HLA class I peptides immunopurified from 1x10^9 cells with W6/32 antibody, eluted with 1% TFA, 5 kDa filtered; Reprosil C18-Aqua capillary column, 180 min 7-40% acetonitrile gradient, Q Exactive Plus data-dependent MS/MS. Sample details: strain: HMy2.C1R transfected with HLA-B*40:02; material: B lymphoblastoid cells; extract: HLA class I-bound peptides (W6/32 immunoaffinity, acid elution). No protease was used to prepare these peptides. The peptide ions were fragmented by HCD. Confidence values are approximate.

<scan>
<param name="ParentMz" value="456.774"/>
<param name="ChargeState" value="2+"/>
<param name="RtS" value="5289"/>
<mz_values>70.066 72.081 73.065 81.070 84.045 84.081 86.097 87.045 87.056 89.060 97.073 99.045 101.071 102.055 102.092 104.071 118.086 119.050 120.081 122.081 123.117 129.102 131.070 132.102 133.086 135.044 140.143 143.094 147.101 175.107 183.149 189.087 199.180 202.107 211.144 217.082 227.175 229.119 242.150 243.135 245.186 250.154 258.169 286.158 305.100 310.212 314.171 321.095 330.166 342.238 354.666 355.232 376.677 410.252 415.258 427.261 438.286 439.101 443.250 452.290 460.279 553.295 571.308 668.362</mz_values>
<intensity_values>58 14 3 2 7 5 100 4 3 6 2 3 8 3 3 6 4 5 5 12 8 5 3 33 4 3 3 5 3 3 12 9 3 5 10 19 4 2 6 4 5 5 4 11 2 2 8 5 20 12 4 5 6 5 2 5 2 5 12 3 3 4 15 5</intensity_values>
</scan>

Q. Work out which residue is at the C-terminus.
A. Leucine or isoleucine, i.e. L/I.

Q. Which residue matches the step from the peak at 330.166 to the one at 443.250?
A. The two peaks differ by 113.084; this matches leucine or isoleucine (L/I), residue mass 113.084.

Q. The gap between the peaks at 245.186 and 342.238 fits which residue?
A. Difference 97.052, in line with proline (P) (residue mass 97.053).

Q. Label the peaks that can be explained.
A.
86.097 → immonium L/I
70.066 → immonium P
132.102 → y1
330.166 → b3
217.082 → b2
571.308 → b5
342.238 → y3
183.149 → int PL-CO
443.250 → b4
211.144 → int PL
189.087 → a2
101.071 → immonium Q
84.045 → immonium E-H2O
242.150 → int IQ
355.232 → int IIQ
245.186 → y2
668.362 → b6
227.175 → y2-H2O
243.135 → int EI
553.295 → b5-H2O
102.055 → immonium E
415.258 → a4

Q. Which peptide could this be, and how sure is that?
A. SEIIQPLL (very high)

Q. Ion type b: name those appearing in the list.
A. b2, b3, b4, b5 and b6.

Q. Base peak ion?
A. The m/z 86.097 peak is immonium L/I, meaning the immonium ion of leucine or isoleucine.